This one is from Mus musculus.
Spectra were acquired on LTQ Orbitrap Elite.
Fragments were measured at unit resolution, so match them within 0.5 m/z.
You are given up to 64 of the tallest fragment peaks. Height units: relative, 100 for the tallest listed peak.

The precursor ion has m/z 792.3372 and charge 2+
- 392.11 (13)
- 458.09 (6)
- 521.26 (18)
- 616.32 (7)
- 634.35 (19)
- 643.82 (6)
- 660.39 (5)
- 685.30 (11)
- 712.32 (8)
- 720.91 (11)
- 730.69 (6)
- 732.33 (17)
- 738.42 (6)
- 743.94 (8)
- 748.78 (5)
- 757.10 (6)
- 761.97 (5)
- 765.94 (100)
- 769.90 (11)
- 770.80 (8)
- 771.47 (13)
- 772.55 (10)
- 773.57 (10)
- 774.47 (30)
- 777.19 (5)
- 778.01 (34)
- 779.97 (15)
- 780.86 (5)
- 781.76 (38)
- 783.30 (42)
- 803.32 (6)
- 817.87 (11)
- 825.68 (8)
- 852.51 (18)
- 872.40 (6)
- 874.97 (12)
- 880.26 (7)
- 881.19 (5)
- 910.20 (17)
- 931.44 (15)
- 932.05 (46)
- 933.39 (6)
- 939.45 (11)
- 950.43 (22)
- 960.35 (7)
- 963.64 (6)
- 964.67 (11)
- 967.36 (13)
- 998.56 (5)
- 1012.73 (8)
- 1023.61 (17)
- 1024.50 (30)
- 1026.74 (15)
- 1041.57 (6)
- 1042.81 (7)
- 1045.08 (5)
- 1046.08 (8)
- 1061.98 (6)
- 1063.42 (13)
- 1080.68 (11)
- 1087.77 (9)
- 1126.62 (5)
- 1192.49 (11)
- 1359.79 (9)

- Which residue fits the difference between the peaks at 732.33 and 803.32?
  The peaks are 70.99 apart, matching alanine (A) with residue mass 71.04.

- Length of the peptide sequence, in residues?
  13 amino acid residues.

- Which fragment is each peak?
  m/z 392.11: y4
m/z 458.09: b3
m/z 521.26: y5
m/z 616.32: y6-H2O
m/z 634.35: y6
m/z 643.82: y11++
m/z 732.33: b5
m/z 783.30: prec-H2O++
m/z 803.32: b6
m/z 852.51: y8
m/z 933.39: b7-NH3
m/z 950.43: b7
m/z 1063.42: b8
m/z 1126.62: y10
m/z 1192.49: b9

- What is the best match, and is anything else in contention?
  [Ammonia-loss]-QWC[Carbamidomethyl]NC[Carbamidomethyl]AFLESSAK
P(correct): 0.99
Other contenders: -

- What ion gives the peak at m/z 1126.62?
  The signal at m/z 1126.62 is annotated y10: the last 10 residues (NCAFLESSAK), charge 1+.